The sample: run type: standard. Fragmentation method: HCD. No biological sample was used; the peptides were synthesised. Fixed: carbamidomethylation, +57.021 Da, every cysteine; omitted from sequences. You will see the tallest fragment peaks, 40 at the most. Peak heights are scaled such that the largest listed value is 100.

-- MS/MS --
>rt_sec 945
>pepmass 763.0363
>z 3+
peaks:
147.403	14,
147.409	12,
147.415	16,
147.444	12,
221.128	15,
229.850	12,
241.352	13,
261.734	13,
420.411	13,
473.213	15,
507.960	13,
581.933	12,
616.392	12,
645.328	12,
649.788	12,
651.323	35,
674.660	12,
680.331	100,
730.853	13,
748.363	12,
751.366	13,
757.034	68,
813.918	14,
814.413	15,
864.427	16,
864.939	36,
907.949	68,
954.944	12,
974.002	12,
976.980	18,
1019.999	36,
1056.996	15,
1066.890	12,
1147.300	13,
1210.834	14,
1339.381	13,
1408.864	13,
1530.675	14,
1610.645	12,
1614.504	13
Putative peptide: TFSHSTYLTQHQRTHTGER [90%]
PTMs: none
Formula: C97H147N33O32
Observed mass: 2286.087 Da
Stretches of unproven order: T1-F2, Y7-E18
Matched peaks:
221.128: a(2)
473.213: b(4)
651.323: y(16)+++
680.331: y(17)+++
757.034: p-H2O+++
813.918: y(13)++
814.413: y(13)++ 13C
864.427: y(14)++
907.949: y(15)++
954.944: b(16)-H2O++
1019.999: y(17)++
1056.996: b(18)++